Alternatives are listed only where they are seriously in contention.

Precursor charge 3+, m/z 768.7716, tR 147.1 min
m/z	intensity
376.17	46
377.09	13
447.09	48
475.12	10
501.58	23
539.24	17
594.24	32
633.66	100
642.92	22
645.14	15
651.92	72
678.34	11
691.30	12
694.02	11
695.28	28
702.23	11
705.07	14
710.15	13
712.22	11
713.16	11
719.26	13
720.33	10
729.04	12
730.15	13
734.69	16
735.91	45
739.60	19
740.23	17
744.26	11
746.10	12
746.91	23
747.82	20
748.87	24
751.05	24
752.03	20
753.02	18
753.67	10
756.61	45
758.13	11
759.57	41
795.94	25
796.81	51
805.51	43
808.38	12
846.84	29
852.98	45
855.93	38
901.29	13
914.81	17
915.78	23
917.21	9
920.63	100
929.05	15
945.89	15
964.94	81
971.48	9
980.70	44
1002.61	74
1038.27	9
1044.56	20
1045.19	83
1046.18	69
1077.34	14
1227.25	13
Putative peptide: [TMT6plex]-FPSSGPVTPQPTALTFAK[TMT6plex] [very strong]
Modified residues: a TMT 6/10/11-plex tag on the N-terminus and a TMT 6/10/11-plex tag on K18 | Elemental formula: C102[13C]8H172N22[15N]2O29 | Error: -0.1 ppm | Share of listed intensity explained: 41% | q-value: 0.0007 | From protein: Lipid droplet-regulating VLDL assembly factor AUP1 (AUP1, Q9Y679) | Measured neutral mass: 2303.293 Da
Ions assigned:
376.17  y1
447.09  y2
539.24  y8++
594.24  y3
651.92  y10++
678.34  y4-NH3
695.28  y4
702.23  y11++
713.16  b12++
748.87  b13++
805.51  b14++
808.38  y5
855.93  b15++
901.29  b7
915.78  y16++
920.63  b16-H2O++
964.94  b17++ or y17++
980.70  y7
1002.61  b8

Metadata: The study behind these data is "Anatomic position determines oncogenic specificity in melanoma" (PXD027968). Species: Homo sapiens. Conditions of this sample: strain: WM3918; material: melanoma cells; genotype: CRKL overexpression; extract: anti-V5 immunoprecipitation; multiplexed groups: V5-tagged CRKL bait (6 replicates) and untagged CRKL control (5 replicates). Proteins were cut into peptides with trypsin. Which instrument and fragmentation? Orbitrap Fusion Lumos and CID. Fragment masses are of low resolution, good to about 0.5 m/z.